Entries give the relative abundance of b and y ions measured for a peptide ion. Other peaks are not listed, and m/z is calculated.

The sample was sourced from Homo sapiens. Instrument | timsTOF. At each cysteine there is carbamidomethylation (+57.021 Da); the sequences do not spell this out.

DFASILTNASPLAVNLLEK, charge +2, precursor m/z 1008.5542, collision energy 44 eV
  (263.103,20) b_2
  (276.155,34) y_2
  (334.140,31) b_3
  (389.239,15) y_3
  (421.172,100) b_4
  (502.324,48) y_4
  (534.256,22) b_5
  (616.366,39) y_5
  (647.340,19) b_6
  (715.435,56) y_6
  (748.388,30) b_7
  (786.472,33) y_7
  (862.430,14) b_8
  (899.556,26) y_8
  (933.468,30) b_9
  (996.609,52) y_9
  (1020.500,37) b_10
  (1083.641,33) y_10
  (1154.678,23) y_11
  (1268.721,47) y_12
  (1369.769,22) y_13
  (1400.742,25) b_14
  (1482.853,32) y_14

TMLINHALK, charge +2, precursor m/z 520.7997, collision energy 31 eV
  (233.095,11) b_2
  (260.197,25) y_2
  (331.234,17) y_3
  (346.180,24) b_3
  (459.264,13) b_4
  (468.293,16) y_4
  (582.336,21) y_5
  (695.420,100) y_6
  (710.365,13) b_6
  (781.403,15) b_7
  (808.504,44) y_7
  (894.487,13) b_8
  (939.544,5) y_8

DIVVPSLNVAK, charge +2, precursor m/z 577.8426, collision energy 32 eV
  (229.118,54) b_2
  (328.187,100) b_3
  (431.261,53) y_4
  (544.345,58) y_5
  (631.377,36) y_6
  (728.430,76) y_7
  (827.499,56) y_8
  (926.567,16) y_9

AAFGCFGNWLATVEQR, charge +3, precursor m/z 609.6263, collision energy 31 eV
  (303.178,32) y_2
  (432.220,17) y_3
  (531.289,61) y_4
  (632.336,53) y_5
  (654.270,24) b_6
  (703.373,100) y_6
  (816.457,19) y_7
  (825.335,13) b_8
  (1002.537,9) y_8
  (1011.414,14) b_9
  (1116.580,11) y_9
  (1124.498,9) b_10
  (1320.670,12) y_11

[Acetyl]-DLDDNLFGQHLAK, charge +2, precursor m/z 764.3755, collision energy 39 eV
  (218.150,41) y_2
  (331.234,88) y_3
  (800.441,27) y_7
  (1197.517,100) b_10
  (1310.601,48) b_11
  (1381.638,90) b_12

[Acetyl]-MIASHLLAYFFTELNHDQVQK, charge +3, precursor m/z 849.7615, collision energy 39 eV
  (358.180,23) b_3
  (440.241,43) b_8^2
  (445.212,33) b_4
  (491.259,83) y_8^2
  (502.298,42) y_4
  (582.270,26) b_5
  (595.307,100) b_10^2
  (606.304,35) y_10^2
  (617.325,30) y_5
  (679.839,44) y_11^2
  (695.354,36) b_6
  (719.365,61) b_12^2
  (808.439,30) b_7
  (840.429,71) b_14^2
  (868.427,15) y_7
  (870.423,19) y_14^2
  (879.476,15) b_8
  (926.965,39) y_15^2
  (965.980,74) b_16^2
  (981.511,42) y_8
  (983.507,52) y_16^2
  (1042.539,34) b_9
  (1052.036,22) y_17^2
  (1087.522,33) b_18^2
  (1095.553,24) y_18^2
  (1110.554,47) y_9
  (1137.057,48) b_19^2
  (1187.613,28) y_20^2
  (1201.086,25) b_20^2
  (1211.601,16) y_10

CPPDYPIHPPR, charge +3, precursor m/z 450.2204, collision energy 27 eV
  (253.645,42) y_4^2
  (272.172,43) y_2
  (355.143,21) b_3
  (358.714,45) y_6^2
  (369.224,100) y_3
  (440.245,62) y_7^2
  (470.170,11) b_4
  (506.283,25) y_4
  (546.285,23) y_9^2
  (594.812,37) y_10^2
  (619.367,25) y_5
  (633.234,25) b_5
  (716.420,42) y_6
  (879.484,17) y_7
  (994.510,14) y_8
  (1091.563,14) y_9